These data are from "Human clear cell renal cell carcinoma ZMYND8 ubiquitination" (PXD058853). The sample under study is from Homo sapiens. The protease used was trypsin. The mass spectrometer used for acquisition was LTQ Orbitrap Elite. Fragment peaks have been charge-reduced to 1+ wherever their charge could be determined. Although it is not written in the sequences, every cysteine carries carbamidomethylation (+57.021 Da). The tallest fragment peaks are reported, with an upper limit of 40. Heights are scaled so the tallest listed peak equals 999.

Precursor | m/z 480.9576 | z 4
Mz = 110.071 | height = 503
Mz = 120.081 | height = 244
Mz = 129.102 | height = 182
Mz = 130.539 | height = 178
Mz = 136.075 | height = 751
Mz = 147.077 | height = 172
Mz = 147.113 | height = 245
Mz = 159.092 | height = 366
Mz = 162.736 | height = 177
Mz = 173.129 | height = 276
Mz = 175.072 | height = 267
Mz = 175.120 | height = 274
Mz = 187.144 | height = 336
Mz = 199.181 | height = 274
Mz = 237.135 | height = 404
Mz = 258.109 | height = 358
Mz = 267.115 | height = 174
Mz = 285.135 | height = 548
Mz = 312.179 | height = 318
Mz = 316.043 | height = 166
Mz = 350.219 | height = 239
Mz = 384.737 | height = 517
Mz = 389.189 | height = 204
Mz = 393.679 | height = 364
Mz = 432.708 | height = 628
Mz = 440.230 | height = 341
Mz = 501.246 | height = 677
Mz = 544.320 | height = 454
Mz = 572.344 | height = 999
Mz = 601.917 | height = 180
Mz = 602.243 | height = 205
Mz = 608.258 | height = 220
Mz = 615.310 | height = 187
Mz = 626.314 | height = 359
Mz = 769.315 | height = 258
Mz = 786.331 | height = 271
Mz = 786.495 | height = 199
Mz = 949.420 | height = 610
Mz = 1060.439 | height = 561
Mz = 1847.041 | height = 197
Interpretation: VFHTEDDQYCWQHR [99%]
Precursor mass error: +0.2 ppm
Intensity explained: 36%
Bond coverage: 7 of 13
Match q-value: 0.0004
Source protein: Zinc finger CCCH domain-containing protein 7A (ZC3H7A, Q8IWR0)
Taxon: Homo sapiens
Precursor neutral mass: 1919.801 Da
What each peak is: 110.071: immonium H, 120.081: immonium F, 136.075: immonium Y, 159.092: immonium W, 175.120: y_1, 312.179: y_2, 393.679: y_5(2+), 440.230: y_3, 626.314: y_4, 769.315: y_11(2+), 949.420: y_6, 1060.439: y_7-NH3